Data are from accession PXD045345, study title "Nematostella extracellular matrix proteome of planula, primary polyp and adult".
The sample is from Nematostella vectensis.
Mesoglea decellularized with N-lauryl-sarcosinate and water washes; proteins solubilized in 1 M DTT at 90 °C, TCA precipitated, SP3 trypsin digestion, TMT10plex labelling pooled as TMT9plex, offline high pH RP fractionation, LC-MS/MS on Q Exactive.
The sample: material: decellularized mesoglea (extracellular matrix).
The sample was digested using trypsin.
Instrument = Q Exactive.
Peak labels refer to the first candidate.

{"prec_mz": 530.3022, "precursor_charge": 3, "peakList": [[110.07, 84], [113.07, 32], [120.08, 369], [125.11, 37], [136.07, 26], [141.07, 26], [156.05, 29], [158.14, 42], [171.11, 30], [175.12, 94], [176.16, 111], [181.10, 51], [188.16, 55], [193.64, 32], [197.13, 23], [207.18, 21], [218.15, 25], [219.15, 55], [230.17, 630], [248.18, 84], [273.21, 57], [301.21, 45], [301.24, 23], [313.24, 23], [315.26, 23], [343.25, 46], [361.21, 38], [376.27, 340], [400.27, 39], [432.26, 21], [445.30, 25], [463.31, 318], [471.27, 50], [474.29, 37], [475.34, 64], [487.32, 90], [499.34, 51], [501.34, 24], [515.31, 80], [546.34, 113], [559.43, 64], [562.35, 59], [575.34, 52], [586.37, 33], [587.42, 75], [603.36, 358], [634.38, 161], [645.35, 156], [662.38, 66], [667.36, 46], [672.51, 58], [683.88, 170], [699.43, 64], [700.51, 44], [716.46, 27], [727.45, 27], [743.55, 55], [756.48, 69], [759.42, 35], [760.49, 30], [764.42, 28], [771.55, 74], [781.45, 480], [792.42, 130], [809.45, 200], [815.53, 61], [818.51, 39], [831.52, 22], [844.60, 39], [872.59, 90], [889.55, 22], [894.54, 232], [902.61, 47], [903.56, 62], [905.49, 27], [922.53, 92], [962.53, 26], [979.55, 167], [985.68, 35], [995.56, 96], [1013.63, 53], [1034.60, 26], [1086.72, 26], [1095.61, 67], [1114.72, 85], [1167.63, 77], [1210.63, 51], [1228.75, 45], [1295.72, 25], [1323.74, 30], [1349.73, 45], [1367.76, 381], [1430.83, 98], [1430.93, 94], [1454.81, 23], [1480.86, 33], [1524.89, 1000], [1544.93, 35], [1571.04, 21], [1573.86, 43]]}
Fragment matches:
- y1 +K[+229.1629], 376.27
- y2 +S, 463.31
- y4 +GM[+15.9949], 667.36
- b1++ +[+229.1629]-R, 193.64
- b2 +E, 515.31
- b3 +F, 662.38
- b4 +F, 809.45
- b5 +L, 922.53
- b6 +G, 979.55
- y2-H2O, 445.30
- y3-CH4SO, 546.34
- y4-CH4SO, 603.36
- b3-NH3, 645.35
- b4-NH3, 792.42
- b6-NH3, 962.53
- a2, 487.32
- a3, 634.38
- a4, 781.45
- a5, 894.54
- Imm-F, 120.08
- cleaved tag, 230.17
Leading candidate: [+229.1629]-REFFLGM[+15.9949]SK[+229.1629] (0.99)
Monoisotopic mass: 1587.8849 Da; Share of listed intensity explained: 45%; Bonds covered: 8 of 8; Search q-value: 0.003; Protein: Uncharacterized protein (NEMVEDRAFT_v1g238064, A7RGF1); Protein's organism: Nematostella vectensis